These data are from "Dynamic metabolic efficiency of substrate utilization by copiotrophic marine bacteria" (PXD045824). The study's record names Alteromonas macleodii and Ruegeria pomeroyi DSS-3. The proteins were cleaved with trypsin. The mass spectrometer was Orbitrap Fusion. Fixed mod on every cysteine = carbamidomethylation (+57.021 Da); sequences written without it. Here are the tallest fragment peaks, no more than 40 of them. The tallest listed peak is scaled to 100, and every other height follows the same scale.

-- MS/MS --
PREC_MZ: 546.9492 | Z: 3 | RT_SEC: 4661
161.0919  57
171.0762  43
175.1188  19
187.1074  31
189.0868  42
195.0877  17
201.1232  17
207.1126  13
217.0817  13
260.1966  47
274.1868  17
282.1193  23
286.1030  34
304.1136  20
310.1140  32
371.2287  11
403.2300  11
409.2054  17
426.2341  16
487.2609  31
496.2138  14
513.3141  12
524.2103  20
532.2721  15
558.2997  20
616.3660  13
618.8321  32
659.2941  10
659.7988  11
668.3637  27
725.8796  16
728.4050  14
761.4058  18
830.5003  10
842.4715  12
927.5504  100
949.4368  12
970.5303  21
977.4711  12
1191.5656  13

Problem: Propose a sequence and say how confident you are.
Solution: STDVN(deam)GHPTLNIELK (95%)

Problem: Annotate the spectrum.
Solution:
mz,ion
161.09,a2
171.08,b2-H2O
189.09,b2
195.09,int(GH)
217.08,int(TD)
260.20,y2
286.10,b3-H2O
304.11,b3
310.11,int(N(deam)GH)
371.23,y3-H2O
426.23,int(PTLN)
616.37,y5
618.83,y11^2
668.36,y12^2
725.88,y13^2
830.50,y7
927.55,y8

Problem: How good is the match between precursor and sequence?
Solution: Using the theoretical m/z of 546.9493, one obtains an error of -0.2 ppm.

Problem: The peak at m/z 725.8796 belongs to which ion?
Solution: The identity of the m/z 725.8796 peak is y13^2: the last 13 residues (DVNGHPTLNIELK), charge 2+.